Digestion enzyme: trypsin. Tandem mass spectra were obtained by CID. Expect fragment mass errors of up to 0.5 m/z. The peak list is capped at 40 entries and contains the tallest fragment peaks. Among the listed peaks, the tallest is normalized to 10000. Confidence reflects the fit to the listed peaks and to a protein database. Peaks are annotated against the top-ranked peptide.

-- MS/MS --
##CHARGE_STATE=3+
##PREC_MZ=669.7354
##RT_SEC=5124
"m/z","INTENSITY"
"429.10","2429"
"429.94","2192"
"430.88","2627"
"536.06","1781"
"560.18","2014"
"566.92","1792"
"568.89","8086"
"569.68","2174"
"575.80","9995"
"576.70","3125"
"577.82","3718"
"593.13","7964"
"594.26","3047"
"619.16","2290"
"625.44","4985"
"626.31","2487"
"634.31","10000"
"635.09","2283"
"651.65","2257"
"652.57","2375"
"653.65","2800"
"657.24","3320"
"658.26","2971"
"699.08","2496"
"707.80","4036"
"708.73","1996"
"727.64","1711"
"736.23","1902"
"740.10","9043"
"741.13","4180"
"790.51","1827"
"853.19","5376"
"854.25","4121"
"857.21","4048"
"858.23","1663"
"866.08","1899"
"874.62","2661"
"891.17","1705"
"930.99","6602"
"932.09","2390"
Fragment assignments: {"b8 2+ or a4": 429.10, "y4": 536.06, "y10 2+": 575.80, "b11 2+": 577.82, "y5": 593.13, "y5 iso1": 594.26, "y11 2+": 619.16, "b12 2+": 634.31, "b6": 657.24, "b13 2+": 707.80, "b14 2+": 736.23, "y6": 740.10, "y6 iso1": 741.13, "y7": 853.19, "b8": 857.21, "b8 iso1": 858.23, "b17 2+": 930.99}
Best hit: KITNVTLSPSIIFGYLLK
Confidence: 99%
Modified residues: none
Theoretical neutral mass: 2006.1816 Da
Explained intensity: 56%
Backbone bonds with an ion: 8 of 17
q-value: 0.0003